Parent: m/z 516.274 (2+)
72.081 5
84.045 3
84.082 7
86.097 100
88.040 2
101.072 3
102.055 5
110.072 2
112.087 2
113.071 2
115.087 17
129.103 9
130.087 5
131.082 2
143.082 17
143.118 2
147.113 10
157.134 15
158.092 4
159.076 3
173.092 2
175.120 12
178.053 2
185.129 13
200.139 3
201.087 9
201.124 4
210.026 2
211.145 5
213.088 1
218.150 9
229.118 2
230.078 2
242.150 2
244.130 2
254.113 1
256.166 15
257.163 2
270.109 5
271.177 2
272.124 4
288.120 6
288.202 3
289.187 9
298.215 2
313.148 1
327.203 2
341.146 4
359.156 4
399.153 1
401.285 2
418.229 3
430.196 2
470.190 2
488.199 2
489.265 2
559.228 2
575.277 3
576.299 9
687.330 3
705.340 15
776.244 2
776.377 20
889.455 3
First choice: AALAESAEAAK, firm
Formula: C43H74N12O17
Bond coverage: 9 of 10
Protein: ATP synthase subunit b-delta (atpFH, A0R203)
Protein positions: 39-49
Organism: Mycolicibacterium smegmatis
Stretches of unproven order: none
Peak labels:
E-H2O immonium	84.05
K-NH3 immonium	84.08
L/I immonium	86.10
E immonium	102.06
a2	115.09
y1-H2O	129.10
y1-NH3	130.09
internal SA-CO	131.08
b2	143.08
y1	147.11
internal AL-CO	157.13
internal SA	159.08
internal AE-CO	173.09
internal AL	185.13
y2-H2O	200.14
internal AE	201.09
y2-NH3	201.12
y2	218.15
internal AEA-H2O	254.11
b3	256.17
internal AES-H2O	270.11
y3-H2O	271.18
internal AEA	272.12
internal AES	288.12
y3	289.19
b4	327.20
internal AESA	359.16
y4	418.23
y5	489.27
y6	576.30
y7-H2O	687.33
y7	705.34
y8	776.38
y9	889.46

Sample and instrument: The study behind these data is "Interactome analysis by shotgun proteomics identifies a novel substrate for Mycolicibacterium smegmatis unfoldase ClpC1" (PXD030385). The sample under study is from Mycolicibacterium smegmatis MC2 155. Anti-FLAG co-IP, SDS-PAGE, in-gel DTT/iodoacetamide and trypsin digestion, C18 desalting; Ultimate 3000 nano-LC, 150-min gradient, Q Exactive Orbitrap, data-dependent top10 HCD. Protease used: trypsin. Instrument | Q Exactive.